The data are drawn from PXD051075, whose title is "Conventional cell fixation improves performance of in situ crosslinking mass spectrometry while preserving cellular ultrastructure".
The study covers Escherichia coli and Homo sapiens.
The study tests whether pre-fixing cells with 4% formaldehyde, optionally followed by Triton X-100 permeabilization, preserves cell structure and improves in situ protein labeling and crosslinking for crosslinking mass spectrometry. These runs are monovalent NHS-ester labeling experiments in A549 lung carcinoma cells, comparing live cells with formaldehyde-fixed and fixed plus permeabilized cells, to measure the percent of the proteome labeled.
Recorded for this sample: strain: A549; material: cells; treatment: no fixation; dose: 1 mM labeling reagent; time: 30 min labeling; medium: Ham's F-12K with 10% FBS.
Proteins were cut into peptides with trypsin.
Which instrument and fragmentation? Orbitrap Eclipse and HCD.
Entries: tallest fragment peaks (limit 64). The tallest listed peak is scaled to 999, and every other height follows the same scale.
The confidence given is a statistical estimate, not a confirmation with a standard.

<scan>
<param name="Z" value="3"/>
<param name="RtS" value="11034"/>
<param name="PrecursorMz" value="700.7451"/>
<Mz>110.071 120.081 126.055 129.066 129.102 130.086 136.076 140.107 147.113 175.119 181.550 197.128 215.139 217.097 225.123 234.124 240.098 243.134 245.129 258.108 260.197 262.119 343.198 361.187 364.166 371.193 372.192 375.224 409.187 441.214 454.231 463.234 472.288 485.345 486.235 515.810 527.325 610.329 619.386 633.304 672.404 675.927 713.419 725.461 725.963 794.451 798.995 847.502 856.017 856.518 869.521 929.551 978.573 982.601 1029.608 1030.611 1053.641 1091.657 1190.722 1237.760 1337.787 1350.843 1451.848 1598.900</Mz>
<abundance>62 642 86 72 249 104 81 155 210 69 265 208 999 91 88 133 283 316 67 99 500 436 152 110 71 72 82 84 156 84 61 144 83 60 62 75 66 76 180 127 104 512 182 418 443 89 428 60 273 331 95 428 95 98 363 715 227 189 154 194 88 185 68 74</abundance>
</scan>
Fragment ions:
ion	m/z
y1+ +K	147.113
y2+ +L	260.197
y3+ +D	375.224
y6+ +PQI	713.419
y7+ +R	869.521
y8+ +I	982.601
y9+ +A	1053.641
y9++	527.325
y10+ +K[Propionyl]	1237.760
y10++	619.386
y11+ +L	1350.843
y11++	675.927
y12++ +V	725.461
y13++ +F	798.995
y14++ +N	856.017
y15++ +F	929.551
b2+ +EI	243.134
y1-H2O+	129.102
y1-NH3+	130.086
y14-NH3++	847.502
b2-H2O+	225.123
b3-H2O+	372.192
b4-H2O+	486.235
b5-H2O+	633.304
a2+	215.139
int FN-CO	234.124
int FN	262.119
int NFV	361.187
int FNF	409.187
int PQID	454.231
imm. F	120.081
y12++ M+1	725.963
y14++ M+1	856.518
Peptide: EIFNFVLK[Propionyl]AIRPQIDLK [90%]
Modifications: propionylation on K8
Source protein: DNA-dependent protein kinase catalytic subunit (PRKDC, P78527)
Order not fixed by the main ion series: E1-I2, P12-I14